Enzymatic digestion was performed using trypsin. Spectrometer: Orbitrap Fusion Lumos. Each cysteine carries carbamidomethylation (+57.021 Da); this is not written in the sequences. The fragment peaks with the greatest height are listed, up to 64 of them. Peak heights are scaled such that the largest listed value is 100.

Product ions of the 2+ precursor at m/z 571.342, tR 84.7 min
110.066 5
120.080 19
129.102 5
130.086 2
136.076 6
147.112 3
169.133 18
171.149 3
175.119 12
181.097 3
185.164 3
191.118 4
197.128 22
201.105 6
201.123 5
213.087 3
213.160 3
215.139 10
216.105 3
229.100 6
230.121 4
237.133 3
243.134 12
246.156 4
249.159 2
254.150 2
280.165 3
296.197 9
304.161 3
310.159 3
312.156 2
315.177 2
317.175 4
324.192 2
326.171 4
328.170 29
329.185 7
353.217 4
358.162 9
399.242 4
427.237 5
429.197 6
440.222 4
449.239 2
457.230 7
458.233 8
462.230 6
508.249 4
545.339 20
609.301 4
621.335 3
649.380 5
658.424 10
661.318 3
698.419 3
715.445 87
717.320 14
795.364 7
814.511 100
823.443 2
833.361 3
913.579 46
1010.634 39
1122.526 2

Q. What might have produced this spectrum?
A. MPVVGLGTLVR, 99%

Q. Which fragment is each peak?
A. {"y1": 175.12, "y5": 545.34, "y6": 658.42, "y7": 715.45, "y8": 814.51, "y9": 913.58, "y10": 1010.63, "b2": 229.10, "b3": 328.17, "b4": 427.24, "y7-NH3": 698.42, "b3-H2O": 310.16, "a2": 201.11, "a4": 399.24, "internal PV-CO": 169.13, "internal LV-CO": 185.16, "internal PV": 197.13, "internal LV": 213.16, "internal TL": 215.14, "internal PVV": 296.20, "internal PVVG": 353.22}

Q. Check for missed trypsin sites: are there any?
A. Missed cleavages: none.